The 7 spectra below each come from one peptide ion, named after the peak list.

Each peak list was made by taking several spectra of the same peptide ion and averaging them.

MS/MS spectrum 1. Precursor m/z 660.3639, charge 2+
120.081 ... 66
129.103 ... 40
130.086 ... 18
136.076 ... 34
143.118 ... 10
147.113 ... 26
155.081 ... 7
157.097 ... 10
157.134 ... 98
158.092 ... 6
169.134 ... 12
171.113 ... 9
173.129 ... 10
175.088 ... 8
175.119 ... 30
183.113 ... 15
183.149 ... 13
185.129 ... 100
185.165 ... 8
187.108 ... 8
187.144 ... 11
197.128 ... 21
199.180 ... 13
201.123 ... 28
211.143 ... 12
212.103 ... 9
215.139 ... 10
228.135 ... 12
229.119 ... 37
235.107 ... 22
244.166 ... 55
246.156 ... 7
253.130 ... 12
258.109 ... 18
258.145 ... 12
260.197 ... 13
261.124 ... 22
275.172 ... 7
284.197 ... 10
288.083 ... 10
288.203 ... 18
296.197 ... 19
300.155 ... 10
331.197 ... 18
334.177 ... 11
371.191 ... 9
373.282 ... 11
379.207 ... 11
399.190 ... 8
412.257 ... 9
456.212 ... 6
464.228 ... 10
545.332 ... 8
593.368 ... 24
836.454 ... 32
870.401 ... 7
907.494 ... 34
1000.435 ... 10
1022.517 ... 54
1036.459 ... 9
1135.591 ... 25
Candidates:
  ALIDAGADGYLLK, 99%
Explained intensity: 44%
Marked peaks:
120.081 ... 66 [?]
129.103 ... 40 [y_1-H2O]
130.086 ... 18 [y_1-NH3]
136.076 ... 34 [immonium Y]
143.118 ... 10 [?]
147.113 ... 26 [y_1]
155.081 ... 7 [?]
157.097 ... 10 [?]
157.134 ... 98 [a_2]
158.092 ... 6 [?]
169.134 ... 12 [?]
171.113 ... 9 [?]
173.129 ... 10 [?]
175.088 ... 8 [?]
175.119 ... 30 [?]
183.113 ... 15 [?]
183.149 ... 13 [?]
185.129 ... 100 [b_2]
185.165 ... 8 [?]
187.108 ... 8 [?]
187.144 ... 11 [?]
197.128 ... 21 [?]
199.180 ... 13 [?]
201.123 ... 28 [?]
211.143 ... 12 [?]
212.103 ... 9 [?]
215.139 ... 10 [?]
228.135 ... 12 [?]
229.119 ... 37 [?]
235.107 ... 22 [?]
244.166 ... 55 [?]
246.156 ... 7 [?]
253.130 ... 12 [?]
258.109 ... 18 [?]
258.145 ... 12 [?]
260.197 ... 13 [y_2]
261.124 ... 22 [?]
275.172 ... 7 [?]
284.197 ... 10 [?]
288.083 ... 10 [?]
288.203 ... 18 [?]
296.197 ... 19 [?]
300.155 ... 10 [internal IDA]
331.197 ... 18 [?]
334.177 ... 11 [internal GYL]
371.191 ... 9 [?]
373.282 ... 11 [y_3]
379.207 ... 11 [?]
399.190 ... 8 [?]
412.257 ... 9 [?]
456.212 ... 6 [?]
464.228 ... 10 [?]
545.332 ... 8 [?]
593.368 ... 24 [y_5]
836.454 ... 32 [y_8]
870.401 ... 7 [?]
907.494 ... 34 [y_9]
1000.435 ... 10 [?]
1022.517 ... 54 [y_10]
1036.459 ... 9 [?]
1135.591 ... 25 [y_11]

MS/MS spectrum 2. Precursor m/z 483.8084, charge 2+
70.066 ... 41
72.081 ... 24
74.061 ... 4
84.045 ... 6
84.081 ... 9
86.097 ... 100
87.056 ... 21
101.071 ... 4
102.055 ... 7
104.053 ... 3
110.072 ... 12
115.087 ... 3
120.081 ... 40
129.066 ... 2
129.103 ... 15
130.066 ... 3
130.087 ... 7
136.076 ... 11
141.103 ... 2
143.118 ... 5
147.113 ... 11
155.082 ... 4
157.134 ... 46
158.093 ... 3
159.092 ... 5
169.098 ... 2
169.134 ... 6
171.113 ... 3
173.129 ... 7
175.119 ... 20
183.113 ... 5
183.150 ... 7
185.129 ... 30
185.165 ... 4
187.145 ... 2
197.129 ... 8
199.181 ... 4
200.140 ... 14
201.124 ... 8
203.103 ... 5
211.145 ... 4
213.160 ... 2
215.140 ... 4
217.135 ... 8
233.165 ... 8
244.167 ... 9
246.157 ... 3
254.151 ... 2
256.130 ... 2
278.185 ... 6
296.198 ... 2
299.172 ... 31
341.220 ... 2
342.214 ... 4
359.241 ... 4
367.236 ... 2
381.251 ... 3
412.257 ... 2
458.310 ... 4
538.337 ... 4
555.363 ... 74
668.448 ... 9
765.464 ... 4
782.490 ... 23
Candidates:
  ALNLPVLAR, 99%
Explained intensity: 67%
Marked peaks:
70.066 ... 41 [immonium P]
72.081 ... 24 [immonium V]
74.061 ... 4 [?]
84.045 ... 6 [?]
84.081 ... 9 [?]
86.097 ... 100 [immonium L/I]
87.056 ... 21 [immonium N]
101.071 ... 4 [?]
102.055 ... 7 [?]
104.053 ... 3 [?]
110.072 ... 12 [?]
115.087 ... 3 [?]
120.081 ... 40 [?]
129.066 ... 2 [?]
129.103 ... 15 [?]
130.066 ... 3 [?]
130.087 ... 7 [?]
136.076 ... 11 [?]
141.103 ... 2 [?]
143.118 ... 5 [?]
147.113 ... 11 [?]
155.082 ... 4 [?]
157.134 ... 46 [a_2]
158.093 ... 3 [y_1-NH3]
159.092 ... 5 [?]
169.098 ... 2 [?]
169.134 ... 6 [internal PV-CO]
171.113 ... 3 [?]
173.129 ... 7 [?]
175.119 ... 20 [y_1]
183.113 ... 5 [?]
183.150 ... 7 [internal LP-CO]
185.129 ... 30 [b_2]
185.165 ... 4 [internal VL-CO]
187.145 ... 2 [?]
197.129 ... 8 [internal PV]
199.181 ... 4 [?]
200.140 ... 14 [?]
201.124 ... 8 [?]
203.103 ... 5 [?]
211.145 ... 4 [internal LP]
213.160 ... 2 [internal VL]
215.140 ... 4 [?]
217.135 ... 8 [?]
233.165 ... 8 [?]
244.167 ... 9 [?]
246.157 ... 3 [y_2]
254.151 ... 2 [?]
256.130 ... 2 [?]
278.185 ... 6 [y_5(2+)]
296.198 ... 2 [?]
299.172 ... 31 [b_3]
341.220 ... 2 [internal LNL]
342.214 ... 4 [y_3-NH3]
359.241 ... 4 [y_3]
367.236 ... 2 [?]
381.251 ... 3 [internal PVLA]
412.257 ... 2 [b_4]
458.310 ... 4 [y_4]
538.337 ... 4 [y_5-NH3]
555.363 ... 74 [y_5]
668.448 ... 9 [y_6]
765.464 ... 4 [y_7-NH3]
782.490 ... 23 [y_7]

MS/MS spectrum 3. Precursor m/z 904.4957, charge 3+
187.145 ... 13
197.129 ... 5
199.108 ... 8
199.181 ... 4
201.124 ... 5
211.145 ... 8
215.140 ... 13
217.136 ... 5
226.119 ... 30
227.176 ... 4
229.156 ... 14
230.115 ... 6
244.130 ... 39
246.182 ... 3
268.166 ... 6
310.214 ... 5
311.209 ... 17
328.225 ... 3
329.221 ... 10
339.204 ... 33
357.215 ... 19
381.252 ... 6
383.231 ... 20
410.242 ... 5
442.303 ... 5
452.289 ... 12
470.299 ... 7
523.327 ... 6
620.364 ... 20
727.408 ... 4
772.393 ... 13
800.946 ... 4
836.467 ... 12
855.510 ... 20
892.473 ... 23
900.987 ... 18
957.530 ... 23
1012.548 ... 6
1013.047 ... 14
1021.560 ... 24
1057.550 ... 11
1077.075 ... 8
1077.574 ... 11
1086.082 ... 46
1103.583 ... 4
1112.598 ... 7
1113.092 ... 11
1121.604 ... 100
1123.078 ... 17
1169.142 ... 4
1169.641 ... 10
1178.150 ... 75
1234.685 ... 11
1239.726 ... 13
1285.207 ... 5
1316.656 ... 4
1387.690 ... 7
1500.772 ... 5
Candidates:
  AATILAEQLEAFVDLRDVRQPEVK, 99%
Explained intensity: 83%
Marked peaks:
187.145 ... 13 [internal TI-CO]
197.129 ... 5 [internal TI-H2O]
199.108 ... 8 [?]
199.181 ... 4 [internal IL-CO]
201.124 ... 5 [?]
211.145 ... 8 [?]
215.140 ... 13 [internal TI]
217.136 ... 5 [?]
226.119 ... 30 [b_3-H2O]
227.176 ... 4 [internal IL]
229.156 ... 14 [y_2-NH3]
230.115 ... 6 [?]
244.130 ... 39 [b_3]
246.182 ... 3 [y_2]
268.166 ... 6 [?]
310.214 ... 5 [internal TIL-H2O]
311.209 ... 17 [?]
328.225 ... 3 [internal TIL]
329.221 ... 10 [a_4]
339.204 ... 33 [b_4-H2O]
357.215 ... 19 [b_4]
381.252 ... 6 [?]
383.231 ... 20 [?]
410.242 ... 5 [?]
442.303 ... 5 [a_5]
452.289 ... 12 [b_5-H2O]
470.299 ... 7 [b_5]
523.327 ... 6 [b_6-H2O]
620.364 ... 20 [y_10(2+)]
727.408 ... 4 [y_12(2+)]
772.393 ... 13 [?]
800.946 ... 4 [y_13(2+)]
836.467 ... 12 [y_14(2+)]
855.510 ... 20 [y_7]
892.473 ... 23 [y_15-NH3(2+)]
900.987 ... 18 [y_15(2+)]
957.530 ... 23 [y_16(2+)]
1012.548 ... 6 [y_17-H2O(2+)]
1013.047 ... 14 [y_17-NH3(2+)]
1021.560 ... 24 [y_17(2+)]
1057.550 ... 11 [?]
1077.075 ... 8 [y_18-H2O(2+)]
1077.574 ... 11 [y_18-NH3(2+)]
1086.082 ... 46 [y_18(2+)]
1103.583 ... 4 [?]
1112.598 ... 7 [y_19-H2O(2+)]
1113.092 ... 11 [y_19-NH3(2+)]
1121.604 ... 100 [y_19(2+)]
1123.078 ... 17 [?]
1169.142 ... 4 [b_21(2+)]
1169.641 ... 10 [b_21(2+) isotope]
1178.150 ... 75 [y_20(2+)]
1234.685 ... 11 [y_21(2+)]
1239.726 ... 13 [y_10]
1285.207 ... 5 [y_22(2+)]
1316.656 ... 4 [?]
1387.690 ... 7 [?]
1500.772 ... 5 [?]

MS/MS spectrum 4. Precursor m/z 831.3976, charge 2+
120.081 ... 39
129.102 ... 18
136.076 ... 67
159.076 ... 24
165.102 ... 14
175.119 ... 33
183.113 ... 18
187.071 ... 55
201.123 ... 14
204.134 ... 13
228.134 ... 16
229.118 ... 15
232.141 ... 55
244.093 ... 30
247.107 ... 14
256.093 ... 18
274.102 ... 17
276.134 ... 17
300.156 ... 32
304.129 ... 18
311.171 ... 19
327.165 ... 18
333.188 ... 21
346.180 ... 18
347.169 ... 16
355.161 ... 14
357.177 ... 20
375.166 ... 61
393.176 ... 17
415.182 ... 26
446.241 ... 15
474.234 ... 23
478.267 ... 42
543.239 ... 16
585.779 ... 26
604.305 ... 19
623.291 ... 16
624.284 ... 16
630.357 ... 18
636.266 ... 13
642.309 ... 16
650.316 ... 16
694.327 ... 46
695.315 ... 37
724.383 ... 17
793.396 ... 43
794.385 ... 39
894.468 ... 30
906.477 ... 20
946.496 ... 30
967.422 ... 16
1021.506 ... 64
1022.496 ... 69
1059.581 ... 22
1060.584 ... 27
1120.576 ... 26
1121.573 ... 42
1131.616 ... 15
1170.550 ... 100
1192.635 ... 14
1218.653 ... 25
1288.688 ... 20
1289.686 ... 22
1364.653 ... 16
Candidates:
  AGYTVPPYYDSMIGK, 90%
Explained intensity: 20%
Marked peaks:
120.081 ... 39 [?]
129.102 ... 18 [y_1-H2O]
136.076 ... 67 [immonium Y]
159.076 ... 24 [?]
165.102 ... 14 [?]
175.119 ... 33 [?]
183.113 ... 18 [?]
187.071 ... 55 [?]
201.123 ... 14 [?]
204.134 ... 13 [y_2]
228.134 ... 16 [?]
229.118 ... 15 [?]
232.141 ... 55 [?]
244.093 ... 30 [?]
247.107 ... 14 [?]
256.093 ... 18 [?]
274.102 ... 17 [?]
276.134 ... 17 [?]
300.156 ... 32 [?]
304.129 ... 18 [?]
311.171 ... 19 [?]
327.165 ... 18 [?]
333.188 ... 21 [?]
346.180 ... 18 [?]
347.169 ... 16 [?]
355.161 ... 14 [?]
357.177 ... 20 [?]
375.166 ... 61 [b_4-H2O]
393.176 ... 17 [b_4]
415.182 ... 26 [?]
446.241 ... 15 [?]
474.234 ... 23 [b_5-H2O]
478.267 ... 42 [?]
543.239 ... 16 [?]
585.779 ... 26 [y_10(2+)]
604.305 ... 19 [?]
623.291 ... 16 [?]
624.284 ... 16 [?]
630.357 ... 18 [?]
636.266 ... 13 [?]
642.309 ... 16 [?]
650.316 ... 16 [y_6]
694.327 ... 46 [?]
695.315 ... 37 [?]
724.383 ... 17 [?]
793.396 ... 43 [?]
794.385 ... 39 [?]
894.468 ... 30 [?]
906.477 ... 20 [?]
946.496 ... 30 [?]
967.422 ... 16 [?]
1021.506 ... 64 [?]
1022.496 ... 69 [?]
1059.581 ... 22 [?]
1060.584 ... 27 [?]
1120.576 ... 26 [?]
1121.573 ... 42 [?]
1131.616 ... 15 [?]
1170.550 ... 100 [y_10]
1192.635 ... 14 [?]
1218.653 ... 25 [?]
1288.688 ... 20 [?]
1289.686 ... 22 [?]
1364.653 ... 16 [?]

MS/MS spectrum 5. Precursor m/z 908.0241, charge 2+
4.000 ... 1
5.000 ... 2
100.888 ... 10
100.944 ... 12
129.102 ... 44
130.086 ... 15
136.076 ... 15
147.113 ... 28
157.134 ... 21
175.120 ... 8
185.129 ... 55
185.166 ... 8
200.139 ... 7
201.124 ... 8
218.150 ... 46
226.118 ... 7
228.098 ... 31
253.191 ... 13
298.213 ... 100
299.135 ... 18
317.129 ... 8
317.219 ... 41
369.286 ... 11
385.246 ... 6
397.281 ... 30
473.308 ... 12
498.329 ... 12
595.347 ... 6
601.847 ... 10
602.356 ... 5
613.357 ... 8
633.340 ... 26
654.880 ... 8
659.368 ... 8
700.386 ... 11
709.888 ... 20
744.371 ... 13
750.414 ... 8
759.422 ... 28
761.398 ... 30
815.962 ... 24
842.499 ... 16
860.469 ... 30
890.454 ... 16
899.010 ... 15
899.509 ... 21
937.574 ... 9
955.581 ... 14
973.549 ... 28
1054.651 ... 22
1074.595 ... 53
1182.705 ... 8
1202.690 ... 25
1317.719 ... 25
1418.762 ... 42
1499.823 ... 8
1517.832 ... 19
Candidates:
  ALIVTDKTLVQC[+57.0215]GVVAK, 99%
Explained intensity: 85%
Marked peaks:
4.000 ... 1 [?]
5.000 ... 2 [?]
100.888 ... 10 [?]
100.944 ... 12 [?]
129.102 ... 44 [y_1-H2O]
130.086 ... 15 [y_1-NH3]
136.076 ... 15 [?]
147.113 ... 28 [y_1]
157.134 ... 21 [a_2]
175.120 ... 8 [?]
185.129 ... 55 [b_2]
185.166 ... 8 [?]
200.139 ... 7 [y_2-H2O]
201.124 ... 8 [y_2-NH3]
218.150 ... 46 [y_2]
226.118 ... 7 [?]
228.098 ... 31 [?]
253.191 ... 13 [?]
298.213 ... 100 [b_3]
299.135 ... 18 [?]
317.129 ... 8 [internal C[+57.0215]GV]
317.219 ... 41 [y_3]
369.286 ... 11 [a_4]
385.246 ... 6 [?]
397.281 ... 30 [b_4]
473.308 ... 12 [y_5]
498.329 ... 12 [b_5]
595.347 ... 6 [b_6-H2O]
601.847 ... 10 [y_11(2+)]
602.356 ... 5 [y_11(2+) isotope]
613.357 ... 8 [b_6]
633.340 ... 26 [y_6]
654.880 ... 8 [?]
659.368 ... 8 [y_12(2+)]
700.386 ... 11 [b_13(2+)]
709.888 ... 20 [y_13(2+)]
744.371 ... 13 [y_7-NH3]
750.414 ... 8 [y_14-H2O(2+)]
759.422 ... 28 [y_14(2+)]
761.398 ... 30 [y_7]
815.962 ... 24 [y_15(2+)]
842.499 ... 16 [b_8]
860.469 ... 30 [y_8]
890.454 ... 16 [?]
899.010 ... 15 [?]
899.509 ... 21 [p-NH3(2+)]
937.574 ... 9 [b_9-H2O]
955.581 ... 14 [b_9]
973.549 ... 28 [y_9]
1054.651 ... 22 [b_10]
1074.595 ... 53 [y_10]
1182.705 ... 8 [b_11]
1202.690 ... 25 [y_11]
1317.719 ... 25 [y_12]
1418.762 ... 42 [y_13]
1499.823 ... 8 [y_14-H2O]
1517.832 ... 19 [y_14]

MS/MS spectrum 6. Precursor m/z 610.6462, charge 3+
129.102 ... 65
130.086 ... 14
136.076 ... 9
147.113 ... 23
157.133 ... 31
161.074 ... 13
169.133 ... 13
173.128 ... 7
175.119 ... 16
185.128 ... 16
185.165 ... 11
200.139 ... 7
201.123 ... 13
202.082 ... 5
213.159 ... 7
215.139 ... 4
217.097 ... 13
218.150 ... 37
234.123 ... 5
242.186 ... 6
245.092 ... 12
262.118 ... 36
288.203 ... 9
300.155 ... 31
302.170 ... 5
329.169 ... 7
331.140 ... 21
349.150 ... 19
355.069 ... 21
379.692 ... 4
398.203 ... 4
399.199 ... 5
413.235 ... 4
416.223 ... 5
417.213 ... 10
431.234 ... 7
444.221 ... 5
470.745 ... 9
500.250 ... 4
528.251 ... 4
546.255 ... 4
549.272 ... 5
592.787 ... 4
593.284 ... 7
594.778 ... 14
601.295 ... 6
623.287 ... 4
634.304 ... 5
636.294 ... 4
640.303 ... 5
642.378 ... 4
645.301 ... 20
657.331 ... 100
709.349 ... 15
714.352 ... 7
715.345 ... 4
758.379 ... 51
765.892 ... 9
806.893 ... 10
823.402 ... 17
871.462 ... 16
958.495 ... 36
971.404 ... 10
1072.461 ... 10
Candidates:
  ALDLKTPGREDATEDAK, 99%
Explained intensity: 38%
Marked peaks:
129.102 ... 65 [y_1-H2O]
130.086 ... 14 [y_1-NH3]
136.076 ... 9 [?]
147.113 ... 23 [y_1]
157.133 ... 31 [a_2]
161.074 ... 13 [?]
169.133 ... 13 [?]
173.128 ... 7 [?]
175.119 ... 16 [?]
185.128 ... 16 [b_2]
185.165 ... 11 [?]
200.139 ... 7 [y_2-H2O]
201.123 ... 13 [y_2-NH3]
202.082 ... 5 [?]
213.159 ... 7 [?]
215.139 ... 4 [?]
217.097 ... 13 [?]
218.150 ... 37 [y_2]
234.123 ... 5 [?]
242.186 ... 6 [?]
245.092 ... 12 [?]
262.118 ... 36 [?]
288.203 ... 9 [?]
300.155 ... 31 [b_3]
302.170 ... 5 [?]
329.169 ... 7 [?]
331.140 ... 21 [?]
349.150 ... 19 [?]
355.069 ... 21 [?]
379.692 ... 4 [?]
398.203 ... 4 [?]
399.199 ... 5 [?]
413.235 ... 4 [b_4]
416.223 ... 5 [?]
417.213 ... 10 [?]
431.234 ... 7 [?]
444.221 ... 5 [?]
470.745 ... 9 [?]
500.250 ... 4 [?]
528.251 ... 4 [?]
546.255 ... 4 [y_10(2+)]
549.272 ... 5 [y_15(3+)]
592.787 ... 4 [?]
593.284 ... 7 [?]
594.778 ... 14 [y_11(2+)]
601.295 ... 6 [?]
623.287 ... 4 [?]
634.304 ... 5 [y_6]
636.294 ... 4 [y_12-H2O(2+)]
640.303 ... 5 [?]
642.378 ... 4 [b_6]
645.301 ... 20 [y_12(2+)]
657.331 ... 100 [?]
709.349 ... 15 [y_13(2+)]
714.352 ... 7 [?]
715.345 ... 4 [?]
758.379 ... 51 [?]
765.892 ... 9 [y_14(2+)]
806.893 ... 10 [b_15(2+)]
823.402 ... 17 [y_15(2+)]
871.462 ... 16 [?]
958.495 ... 36 [?]
971.404 ... 10 [?]
1072.461 ... 10 [?]

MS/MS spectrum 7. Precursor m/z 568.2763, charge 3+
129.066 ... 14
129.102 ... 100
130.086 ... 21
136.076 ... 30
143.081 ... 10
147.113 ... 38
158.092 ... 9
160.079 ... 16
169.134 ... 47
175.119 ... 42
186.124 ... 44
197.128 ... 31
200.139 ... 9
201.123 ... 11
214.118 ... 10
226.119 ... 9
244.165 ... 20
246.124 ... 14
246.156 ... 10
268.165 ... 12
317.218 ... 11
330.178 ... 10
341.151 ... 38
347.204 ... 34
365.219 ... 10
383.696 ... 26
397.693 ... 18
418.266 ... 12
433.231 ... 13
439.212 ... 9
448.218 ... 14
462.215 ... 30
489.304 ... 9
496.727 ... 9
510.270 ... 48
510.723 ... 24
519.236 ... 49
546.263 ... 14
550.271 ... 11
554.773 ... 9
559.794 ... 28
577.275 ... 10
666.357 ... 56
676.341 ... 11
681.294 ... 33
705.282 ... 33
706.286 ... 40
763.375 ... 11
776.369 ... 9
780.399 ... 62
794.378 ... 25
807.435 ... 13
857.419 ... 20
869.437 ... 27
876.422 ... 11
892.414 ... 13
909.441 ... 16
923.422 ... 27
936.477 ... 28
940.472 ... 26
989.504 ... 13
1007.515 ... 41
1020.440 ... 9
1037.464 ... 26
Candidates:
  AGGKHN[+0.9840]DLENVGYTAR, 99%
Explained intensity: 48%
Marked peaks:
129.066 ... 14 [b_2]
129.102 ... 100 [?]
130.086 ... 21 [?]
136.076 ... 30 [immonium Y]
143.081 ... 10 [?]
147.113 ... 38 [?]
158.092 ... 9 [a_3]
160.079 ... 16 [?]
169.134 ... 47 [?]
175.119 ... 42 [y_1]
186.124 ... 44 [internal GK]
197.128 ... 31 [?]
200.139 ... 9 [?]
201.123 ... 11 [?]
214.118 ... 10 [internal NV]
226.119 ... 9 [?]
244.165 ... 20 [?]
246.124 ... 14 [?]
246.156 ... 10 [y_2]
268.165 ... 12 [?]
317.218 ... 11 [?]
330.178 ... 10 [y_3-NH3]
341.151 ... 38 [b_7(2+)]
347.204 ... 34 [y_3]
365.219 ... 10 [?]
383.696 ... 26 [?]
397.693 ... 18 [b_8(2+)]
418.266 ... 12 [?]
433.231 ... 13 [b_5-H2O]
439.212 ... 9 [?]
448.218 ... 14 [?]
462.215 ... 30 [b_9(2+)]
489.304 ... 9 [?]
496.727 ... 9 [?]
510.270 ... 48 [y_4]
510.723 ... 24 [b_10-NH3(2+)]
519.236 ... 49 [b_10(2+)]
546.263 ... 14 [?]
550.271 ... 11 [?]
554.773 ... 9 [?]
559.794 ... 28 [?]
577.275 ... 10 [?]
666.357 ... 56 [y_6]
676.341 ... 11 [?]
681.294 ... 33 [b_7]
705.282 ... 33 [?]
706.286 ... 40 [?]
763.375 ... 11 [y_7-NH3]
776.369 ... 9 [b_8-H2O]
780.399 ... 62 [y_7]
794.378 ... 25 [b_8]
807.435 ... 13 [?]
857.419 ... 20 [?]
869.437 ... 27 [?]
876.422 ... 11 [?]
892.414 ... 13 [y_8-NH3]
909.441 ... 16 [y_8]
923.422 ... 27 [b_9]
936.477 ... 28 [?]
940.472 ... 26 [?]
989.504 ... 13 [?]
1007.515 ... 41 [?]
1020.440 ... 9 [b_10-NH3]
1037.464 ... 26 [b_10]

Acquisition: The biological source of the sample is Escherichia coli. The fragmentation method was HCD.